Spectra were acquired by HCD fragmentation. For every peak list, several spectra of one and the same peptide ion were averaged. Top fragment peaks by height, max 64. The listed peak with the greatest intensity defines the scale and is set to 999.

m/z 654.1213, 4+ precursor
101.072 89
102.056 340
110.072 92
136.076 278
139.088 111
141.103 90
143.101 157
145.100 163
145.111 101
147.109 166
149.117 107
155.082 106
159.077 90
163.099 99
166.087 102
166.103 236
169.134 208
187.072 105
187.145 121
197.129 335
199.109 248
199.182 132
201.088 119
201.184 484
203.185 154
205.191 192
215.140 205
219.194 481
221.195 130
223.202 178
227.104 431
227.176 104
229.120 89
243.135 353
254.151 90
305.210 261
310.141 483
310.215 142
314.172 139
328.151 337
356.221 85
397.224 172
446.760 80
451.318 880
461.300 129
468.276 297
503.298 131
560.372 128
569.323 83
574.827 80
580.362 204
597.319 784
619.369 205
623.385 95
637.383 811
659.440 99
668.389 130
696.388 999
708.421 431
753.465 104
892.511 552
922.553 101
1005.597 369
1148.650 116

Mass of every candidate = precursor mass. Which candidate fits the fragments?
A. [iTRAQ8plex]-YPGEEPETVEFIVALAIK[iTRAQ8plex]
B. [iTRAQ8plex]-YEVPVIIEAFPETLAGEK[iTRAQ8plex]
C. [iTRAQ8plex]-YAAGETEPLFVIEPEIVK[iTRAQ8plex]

Answer B: [iTRAQ8plex]-YEVPVIIEAFPETLAGEK[iTRAQ8plex].

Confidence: 0.99
Assigned peaks: imm. E at 102.056, imm. Y at 136.076, GE-CO internal at 159.077, VP-CO internal at 169.134, GE internal at 187.072, TL-CO internal at 187.145, VP internal at 197.129, PE-CO internal at 199.109, II-CO internal at 199.182, EA internal at 201.088, TL internal at 215.140, PE internal at 227.104, II internal at 227.176, EV internal at 229.120, IE internal at 243.135, whole tag at 305.210, PET-H2O internal at 310.141, PVI internal at 310.215, IEA internal at 314.172, PET internal at 328.151, IIE internal at 356.221, y1 at 451.318, b1 at 468.276, a2 at 569.323, y8^2 at 574.827, y2 at 580.362, b2 at 597.319, y3-H2O at 619.369, PVIIEA internal at 623.385, y3 at 637.383, a3 at 668.389, b3 at 696.388, y4 at 708.421, b5 at 892.511, y6 at 922.553, b6 at 1005.597, y8 at 1148.650